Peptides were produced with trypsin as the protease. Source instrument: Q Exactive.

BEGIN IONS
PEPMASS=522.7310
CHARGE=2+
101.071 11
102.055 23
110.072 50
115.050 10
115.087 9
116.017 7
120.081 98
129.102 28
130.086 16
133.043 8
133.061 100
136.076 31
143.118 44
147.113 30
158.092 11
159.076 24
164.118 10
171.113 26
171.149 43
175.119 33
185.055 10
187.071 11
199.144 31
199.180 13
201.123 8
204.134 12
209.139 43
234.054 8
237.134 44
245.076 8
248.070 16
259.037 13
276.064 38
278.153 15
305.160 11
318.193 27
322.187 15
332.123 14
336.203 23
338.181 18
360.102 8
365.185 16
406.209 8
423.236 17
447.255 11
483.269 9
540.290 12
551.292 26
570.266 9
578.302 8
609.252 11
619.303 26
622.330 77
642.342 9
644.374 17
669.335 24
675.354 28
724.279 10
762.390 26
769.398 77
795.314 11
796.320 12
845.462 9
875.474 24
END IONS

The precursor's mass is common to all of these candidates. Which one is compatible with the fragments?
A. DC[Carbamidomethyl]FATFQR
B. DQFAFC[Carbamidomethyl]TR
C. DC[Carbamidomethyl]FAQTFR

C = DC[Carbamidomethyl]FAQTFR. In terms of matched b and y ions, the counts are 5 for A, 1 for B and 7 for C.

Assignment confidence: 99%
Matched peaks: 101.071: imm Q | 120.081: imm F | 133.043: imm C(cam) | 158.092: y1-NH3 | 175.119: y1 | 248.070: a2 | 276.064: b2 | 305.160: y2-NH3 | 322.187: y2 | 406.209: y3-NH3 | 423.236: y3 | 551.292: y4 | 622.330: y5 | 769.398: y6